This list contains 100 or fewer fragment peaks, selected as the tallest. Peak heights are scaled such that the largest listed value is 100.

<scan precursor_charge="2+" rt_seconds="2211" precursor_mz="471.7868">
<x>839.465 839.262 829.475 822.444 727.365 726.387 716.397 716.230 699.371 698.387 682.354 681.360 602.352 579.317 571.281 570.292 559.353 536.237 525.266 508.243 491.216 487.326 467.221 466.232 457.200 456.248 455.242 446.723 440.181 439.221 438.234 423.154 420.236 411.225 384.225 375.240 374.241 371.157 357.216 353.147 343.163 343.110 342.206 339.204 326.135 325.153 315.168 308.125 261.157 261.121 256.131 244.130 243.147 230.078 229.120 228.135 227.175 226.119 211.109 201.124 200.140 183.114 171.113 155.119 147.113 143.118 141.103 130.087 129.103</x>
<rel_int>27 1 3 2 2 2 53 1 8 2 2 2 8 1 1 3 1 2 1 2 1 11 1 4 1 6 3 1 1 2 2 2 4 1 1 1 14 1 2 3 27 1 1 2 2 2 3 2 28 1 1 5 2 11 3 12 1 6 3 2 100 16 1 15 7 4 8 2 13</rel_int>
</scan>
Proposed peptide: DLNLILNK
Conf.: 99%
Modifications: none
Precursor error: +4.7 ppm
Bonds covered: 6 of 7
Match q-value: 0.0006
From protein: Nucleoporin NUP82 (NUP82, P40368)
Protein positions: 222-229
Ions assigned:
m/z 147.11: y1
m/z 261.16: y2
m/z 374.24: y3
m/z 487.33: y4
m/z 229.12: b2
m/z 343.16: b3
m/z 456.25: b4
m/z 129.10: y1-18
m/z 130.09: y1-17
m/z 243.15: y2-18
m/z 244.13: y2-17
m/z 357.22: y3-17
m/z 211.11: b2-18
m/z 325.15: b3-18
m/z 326.14: b3-17
m/z 438.23: b4-18
m/z 439.22: b4-17
m/z 201.12: a2
m/z 315.17: a3

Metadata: Species: Saccharomyces cerevisiae. Experimental condition: material: mitochondria; genotype: wild type; method: Orbitrap Exploris 480, DDA positive mode. Protein digestion was performed with trypsin. MS/MS fragmentation: HCD.